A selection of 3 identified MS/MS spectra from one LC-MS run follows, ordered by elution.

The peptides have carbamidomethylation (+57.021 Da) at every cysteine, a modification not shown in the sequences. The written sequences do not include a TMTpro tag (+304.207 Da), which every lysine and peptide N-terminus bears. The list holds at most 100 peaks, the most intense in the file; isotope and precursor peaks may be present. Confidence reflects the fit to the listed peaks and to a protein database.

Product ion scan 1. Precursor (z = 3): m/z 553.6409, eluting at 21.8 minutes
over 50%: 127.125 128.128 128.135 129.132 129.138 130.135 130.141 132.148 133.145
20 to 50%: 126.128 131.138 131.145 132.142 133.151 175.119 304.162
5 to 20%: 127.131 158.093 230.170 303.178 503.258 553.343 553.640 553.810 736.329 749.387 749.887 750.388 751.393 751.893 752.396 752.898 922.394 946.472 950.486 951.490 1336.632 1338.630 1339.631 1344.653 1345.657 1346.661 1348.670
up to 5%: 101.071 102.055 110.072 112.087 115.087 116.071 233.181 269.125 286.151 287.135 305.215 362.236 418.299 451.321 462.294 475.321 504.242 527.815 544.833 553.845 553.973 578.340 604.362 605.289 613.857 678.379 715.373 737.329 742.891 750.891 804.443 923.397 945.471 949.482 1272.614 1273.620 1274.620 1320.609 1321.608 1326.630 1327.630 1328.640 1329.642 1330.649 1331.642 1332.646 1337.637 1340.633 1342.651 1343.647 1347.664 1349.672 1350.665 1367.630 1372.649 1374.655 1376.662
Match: KGEMTAEER - 99%
Molecular formula: C57[13C]14H121N15[15N]4O23S | Cleavages seen: 7 of 8 | From protein: Probable ATP-dependent RNA helicase DDX27 (DDX27, Q96GQ7) | Residues: 660-668 | Taxon: Homo sapiens
Identified fragments: [(175.119, "y1"), (304.162, "y2"), (504.242, "y4"), (605.289, "y5"), (736.329, "y6"), (922.394, "y8"), (462.294, "b3++"), (527.815, "b4++"), (578.340, "b5++"), (613.857, "b6++"), (678.379, "b7++"), (158.093, "y1-NH3"), (286.151, "y2-H2O"), (287.135, "y2-NH3"), (553.640, "prec+++"), (102.055, "immonium E"), (112.087, "immonium R-NH3"), (305.215, "whole tag"), (126.128, "reporter"), (127.125, "reporter"), (127.131, "reporter"), (128.128, "reporter"), (128.135, "reporter"), (129.132, "reporter"), (129.138, "reporter"), (130.135, "reporter"), (130.141, "reporter"), (131.138, "reporter"), (131.145, "reporter"), (132.142, "reporter"), (132.148, "reporter"), (133.145, "reporter"), (133.151, "reporter"), (553.973, "prec+++ 13C"), (737.329, "y6 13C"), (923.397, "y8 13C")]

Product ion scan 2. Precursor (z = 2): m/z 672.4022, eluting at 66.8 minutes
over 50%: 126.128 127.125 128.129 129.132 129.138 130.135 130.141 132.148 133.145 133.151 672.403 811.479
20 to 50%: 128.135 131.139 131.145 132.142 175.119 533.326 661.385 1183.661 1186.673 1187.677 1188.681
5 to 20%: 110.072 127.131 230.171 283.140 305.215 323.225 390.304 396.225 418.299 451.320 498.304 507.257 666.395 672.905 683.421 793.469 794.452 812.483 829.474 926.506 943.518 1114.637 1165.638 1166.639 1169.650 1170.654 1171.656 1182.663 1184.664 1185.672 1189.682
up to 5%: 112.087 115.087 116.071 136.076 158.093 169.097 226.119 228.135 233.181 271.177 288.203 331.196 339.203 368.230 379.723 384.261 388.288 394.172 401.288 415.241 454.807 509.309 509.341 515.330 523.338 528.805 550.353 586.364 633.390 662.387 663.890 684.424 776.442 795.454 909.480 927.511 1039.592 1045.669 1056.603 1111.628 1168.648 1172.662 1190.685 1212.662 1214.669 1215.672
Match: LDQPANLLR - 99%
Molecular formula: C53[13C]7H103N15[15N]2O17 | Cleavages seen: 8 of 8 | From protein: Eukaryotic translation initiation factor 4 gamma 3 (EIF4G3, O43432) | Residues: 1521-1529 | Taxon: Homo sapiens
Identified fragments: [(175.119, "y1"), (288.203, "y2"), (401.288, "y3"), (515.330, "y4"), (586.364, "y5"), (683.421, "y6"), (811.479, "y7"), (926.506, "y8"), (418.299, "b1"), (533.326, "b2"), (661.385, "b3"), (829.474, "b5"), (943.518, "b6"), (1056.603, "b7"), (158.093, "y1-NH3"), (271.177, "y2-NH3"), (384.261, "y3-NH3"), (498.304, "y4-NH3"), (666.395, "y6-NH3"), (794.452, "y7-NH3"), (909.480, "y8-NH3"), (390.304, "a1"), (633.390, "a3"), (663.890, "prec-NH3++"), (672.403, "prec++"), (169.097, "internal-PA"), (226.119, "internal-QP"), (228.135, "internal-NL"), (283.140, "internal-PAN"), (396.225, "internal-PANL"), (509.309, "internal-PANLL"), (112.087, "immonium R-NH3"), (305.215, "whole tag"), (126.128, "reporter"), (127.125, "reporter"), (127.131, "reporter"), (128.129, "reporter"), (128.135, "reporter"), (129.132, "reporter"), (129.138, "reporter"), (130.135, "reporter"), (130.141, "reporter"), (131.139, "reporter"), (131.145, "reporter"), (132.142, "reporter"), (132.148, "reporter"), (133.145, "reporter"), (133.151, "reporter"), (662.387, "b3 13C"), (672.905, "prec++ 13C"), (684.424, "y6 13C"), (795.454, "y7-NH3 13C"), (812.483, "y7 13C"), (927.511, "y8 13C")]

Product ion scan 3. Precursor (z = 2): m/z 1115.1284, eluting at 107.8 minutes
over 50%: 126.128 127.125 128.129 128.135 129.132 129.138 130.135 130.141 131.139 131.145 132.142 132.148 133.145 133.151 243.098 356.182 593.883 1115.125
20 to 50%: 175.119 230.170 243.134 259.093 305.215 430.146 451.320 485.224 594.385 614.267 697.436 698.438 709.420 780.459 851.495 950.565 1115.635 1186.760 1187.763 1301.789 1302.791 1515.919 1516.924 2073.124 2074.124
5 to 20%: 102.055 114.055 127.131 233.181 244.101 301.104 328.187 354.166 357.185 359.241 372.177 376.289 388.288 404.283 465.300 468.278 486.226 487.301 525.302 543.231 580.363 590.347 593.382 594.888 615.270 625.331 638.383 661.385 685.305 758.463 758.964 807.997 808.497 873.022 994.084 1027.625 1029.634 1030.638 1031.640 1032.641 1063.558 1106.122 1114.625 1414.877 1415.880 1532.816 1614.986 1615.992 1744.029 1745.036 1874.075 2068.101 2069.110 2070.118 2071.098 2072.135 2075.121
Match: VGEATETALTCLVEK - 90%
Molecular formula: C84[13C]14H167N19[15N]4O32S | Cleavages seen: 6 of 14
Identified fragments: [(451.320, "y1"), (580.363, "y2"), (404.283, "b1"), (590.347, "b3"), (661.385, "b4"), (1063.558, "b8"), (376.289, "a1"), (1106.122, "prec-H2O++"), (1115.125, "prec++"), (102.055, "immonium E"), (305.215, "whole tag"), (126.128, "reporter"), (127.125, "reporter"), (127.131, "reporter"), (128.129, "reporter"), (128.135, "reporter"), (129.132, "reporter"), (129.138, "reporter"), (130.135, "reporter"), (130.141, "reporter"), (131.139, "reporter"), (131.145, "reporter"), (132.142, "reporter"), (132.148, "reporter"), (133.145, "reporter"), (133.151, "reporter"), (1115.635, "prec++ 13C")]

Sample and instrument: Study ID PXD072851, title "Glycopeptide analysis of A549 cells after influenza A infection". Sample conditions: organism: Homo sapiens; influenza A virus; strain: A549; material: cells; fraction: F13. The digesting enzyme was trypsin. The spectra were recorded with HCD fragmentation.